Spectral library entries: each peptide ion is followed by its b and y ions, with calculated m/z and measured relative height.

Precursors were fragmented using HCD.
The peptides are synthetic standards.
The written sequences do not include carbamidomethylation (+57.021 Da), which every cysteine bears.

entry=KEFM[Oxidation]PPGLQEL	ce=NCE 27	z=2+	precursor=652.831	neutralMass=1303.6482
mz=132.102 int=25 y1
mz=258.145 int=3 b2
mz=261.145 int=18 y2
mz=389.203 int=11 y3
mz=402.191 int=9 b7(2+)
mz=405.213 int=8 b3
mz=458.733 int=23 b8(2+)
mz=502.287 int=1 y4
mz=522.763 int=27 b9(2+)
mz=552.249 int=68 b4
mz=587.284 int=40 b10(2+)
mz=649.301 int=10 b5
mz=656.361 int=12 y6
mz=746.354 int=4 b6
mz=753.414 int=100 y7
mz=803.376 int=31 b7
mz=900.450 int=5 y8
mz=916.460 int=85 b8
mz=1044.518 int=71 b9
mz=1173.561 int=17 b10
//

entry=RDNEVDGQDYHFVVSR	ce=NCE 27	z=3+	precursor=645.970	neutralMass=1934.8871
mz=175.119 int=11 y1
mz=262.151 int=14 y2
mz=272.135 int=4 b2
mz=361.219 int=14 y3
mz=372.711 int=55 y6(2+)
mz=454.243 int=83 y7(2+)
mz=460.288 int=34 y4
mz=511.756 int=13 y8(2+)
mz=515.221 int=18 b4
mz=604.296 int=66 y10(2+)
mz=607.356 int=100 y5
mz=614.289 int=17 b5
mz=661.810 int=7 y11(2+)
mz=665.276 int=62 b11(2+)
mz=729.316 int=54 b6
mz=738.811 int=30 b12(2+)
mz=744.415 int=37 y6
mz=786.338 int=7 b7
mz=788.345 int=17 b13(2+)
mz=832.887 int=5 y14(2+)
mz=837.879 int=13 b14(2+)
mz=881.395 int=8 b15(2+)
mz=907.478 int=6 y7
mz=914.396 int=9 b8
mz=1022.505 int=8 y8
mz=1029.423 int=79 b9
mz=1192.487 int=38 b10
//

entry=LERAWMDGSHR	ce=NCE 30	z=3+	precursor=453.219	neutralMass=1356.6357
mz=156.593 int=5 y2(2+)
mz=175.119 int=26 y1
mz=200.109 int=7 y3(2+)
mz=228.619 int=20 y4(2+)
mz=243.134 int=3 b2
mz=286.133 int=10 y5(2+)
mz=312.178 int=12 y2
mz=328.679 int=13 b5(2+)
mz=351.653 int=4 y6(2+)
mz=394.200 int=3 b6(2+)
mz=399.210 int=8 y3
mz=456.231 int=70 y4
mz=470.272 int=15 b4
mz=558.262 int=15 y9(2+)
mz=571.258 int=100 y5
mz=622.783 int=42 y10(2+)
mz=656.352 int=61 b5
mz=702.299 int=24 y6
mz=787.392 int=9 b6
mz=902.419 int=8 b7
mz=959.415 int=5 y8
//

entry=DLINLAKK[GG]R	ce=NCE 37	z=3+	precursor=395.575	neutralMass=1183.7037
mz=175.119 int=34 y1
mz=229.118 int=14 b2
mz=273.180 int=5 y3(2+)
mz=308.698 int=15 y4(2+)
mz=365.240 int=23 y5(2+)
mz=417.257 int=28 y2
mz=422.262 int=30 y6(2+)
mz=478.804 int=10 y7(2+)
mz=545.352 int=44 y3
mz=616.389 int=100 y4
mz=729.473 int=42 y5
mz=843.516 int=25 y6
//

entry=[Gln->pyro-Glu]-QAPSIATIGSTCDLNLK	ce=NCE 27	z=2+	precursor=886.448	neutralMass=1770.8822
mz=147.113 int=10 y1
mz=260.197 int=11 y2
mz=280.129 int=8 b3
mz=367.161 int=14 b4
mz=374.240 int=10 y3
mz=480.245 int=35 b5
mz=487.324 int=6 y4
mz=551.282 int=30 b6
mz=602.351 int=3 y5
mz=652.330 int=17 b7
mz=762.381 int=8 y6
mz=795.414 int=11 y15(2+)
mz=863.429 int=9 y7
mz=950.461 int=17 y8
mz=1007.483 int=100 y9
mz=1120.567 int=23 y10
mz=1221.614 int=34 y11
mz=1292.651 int=30 y12
mz=1625.784 int=2 b16
//

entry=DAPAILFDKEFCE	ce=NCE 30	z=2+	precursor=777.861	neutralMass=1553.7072
mz=148.060 int=13 y1
mz=187.071 int=8 b2
mz=284.124 int=49 b3
mz=308.091 int=58 y2
mz=355.161 int=100 b4
mz=455.159 int=10 y3
mz=468.245 int=51 b5
mz=581.329 int=14 b6
mz=584.202 int=2 y4
mz=684.829 int=32 y11(2+)
mz=712.297 int=19 y5
mz=728.398 int=6 b7
mz=827.324 int=42 y6
mz=843.425 int=2 b8
mz=974.392 int=75 y7
mz=1087.476 int=73 y8
mz=1100.562 int=13 b10
mz=1200.561 int=25 y9
mz=1247.631 int=11 b11
mz=1271.598 int=12 y10
mz=1368.650 int=5 y11
//

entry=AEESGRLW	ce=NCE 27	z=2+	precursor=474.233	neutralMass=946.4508
mz=201.087 int=100 b2
mz=205.097 int=17 y1
mz=309.672 int=5 y5(2+)
mz=318.181 int=6 y2
mz=330.130 int=8 b3
mz=374.193 int=2 y6(2+)
mz=417.162 int=1 b4
mz=438.714 int=2 y7(2+)
mz=474.282 int=2 y3
mz=531.304 int=17 y4
mz=618.336 int=48 y5
mz=630.284 int=3 b6
mz=743.368 int=3 b7
mz=747.378 int=84 y6
mz=876.421 int=3 y7
//

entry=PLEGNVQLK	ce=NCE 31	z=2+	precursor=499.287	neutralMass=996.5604
mz=147.113 int=9 y1
mz=211.144 int=39 b2
mz=260.197 int=10 y2
mz=340.187 int=11 b3
mz=388.255 int=9 y3
mz=397.208 int=2 b4
mz=450.761 int=2 y8(2+)
mz=487.324 int=4 y4
mz=511.251 int=6 b5
mz=601.367 int=4 y5
mz=610.320 int=5 b6
mz=658.388 int=34 y6
mz=738.378 int=5 b7
mz=787.431 int=100 y7
mz=851.462 int=1 b8
mz=900.515 int=52 y8
//

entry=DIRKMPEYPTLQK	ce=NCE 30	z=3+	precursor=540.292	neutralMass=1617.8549
mz=147.113 int=29 y1
mz=229.118 int=10 b2
mz=257.161 int=8 b4(2+)
mz=275.171 int=10 y2
mz=293.682 int=36 y5(2+)
mz=322.681 int=10 b5(2+)
mz=371.207 int=9 b6(2+)
mz=375.213 int=7 y6(2+)
mz=385.219 int=5 b3
mz=388.255 int=8 y3
mz=435.729 int=29 b7(2+)
mz=488.261 int=26 y8(2+)
mz=489.303 int=12 y4
mz=513.314 int=9 b4
mz=517.260 int=52 b8(2+)
mz=565.787 int=5 b9(2+)
mz=586.356 int=100 y5
mz=616.311 int=22 b10(2+)
mz=644.355 int=29 b5
mz=672.853 int=25 b11(2+)
mz=695.879 int=3 y11(2+)
mz=736.882 int=15 b12(2+)
mz=749.419 int=31 y6
mz=870.450 int=12 b7
mz=878.462 int=8 y7
mz=975.515 int=11 y8
mz=1033.514 int=14 b8
//

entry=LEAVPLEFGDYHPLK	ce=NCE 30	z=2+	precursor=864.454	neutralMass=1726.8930
mz=147.113 int=2 y1
mz=243.134 int=49 b2
mz=314.171 int=100 b3
mz=357.250 int=13 y3
mz=413.239 int=9 b4
mz=494.309 int=5 y4
mz=609.811 int=1 y10(2+)
mz=657.372 int=10 y5
mz=658.338 int=31 y11(2+)
mz=707.872 int=3 y12(2+)
mz=772.399 int=2 y6
mz=829.420 int=7 y7
mz=976.489 int=11 y8
mz=1105.531 int=10 y9
mz=1218.615 int=4 y10
mz=1315.668 int=71 y11
mz=1414.737 int=1 y12
mz=1485.774 int=2 y13
//

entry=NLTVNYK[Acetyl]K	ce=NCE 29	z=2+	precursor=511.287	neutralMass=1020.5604
mz=147.113 int=5 y1
mz=228.134 int=26 b2
mz=317.218 int=16 y2
mz=329.182 int=6 b3
mz=454.266 int=1 y7(2+)
mz=480.282 int=12 y3
mz=594.325 int=30 y4
mz=693.393 int=34 y5
mz=794.441 int=100 y6
mz=907.525 int=2 y7
//

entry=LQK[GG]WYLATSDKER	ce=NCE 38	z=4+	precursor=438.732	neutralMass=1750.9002
mz=175.119 int=41 y1
mz=216.632 int=3 y3(2+)
mz=242.150 int=21 b2
mz=274.145 int=3 y4(2+)
mz=304.162 int=15 y2
mz=317.661 int=27 y5(2+)
mz=368.185 int=43 y6(2+)
mz=403.704 int=40 y7(2+)
mz=432.257 int=70 y3
mz=460.246 int=22 y8(2+)
mz=484.288 int=18 b3
mz=541.777 int=5 y9(2+)
mz=547.283 int=37 y4
mz=634.315 int=100 y5
mz=670.367 int=4 b4
mz=735.363 int=87 y6
mz=806.400 int=91 y7
mz=919.484 int=25 y8
mz=1082.548 int=8 y9
//

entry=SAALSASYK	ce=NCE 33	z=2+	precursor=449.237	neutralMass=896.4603
mz=147.113 int=31 y1
mz=159.076 int=79 b2
mz=230.114 int=45 b3
mz=310.176 int=13 y2
mz=334.684 int=1 y6(2+)
mz=343.198 int=4 b4
mz=397.208 int=17 y3
mz=430.230 int=4 b5
mz=468.245 int=15 y4
mz=555.277 int=84 y5
mz=668.361 int=54 y6
mz=739.398 int=100 y7
mz=810.436 int=6 y8
//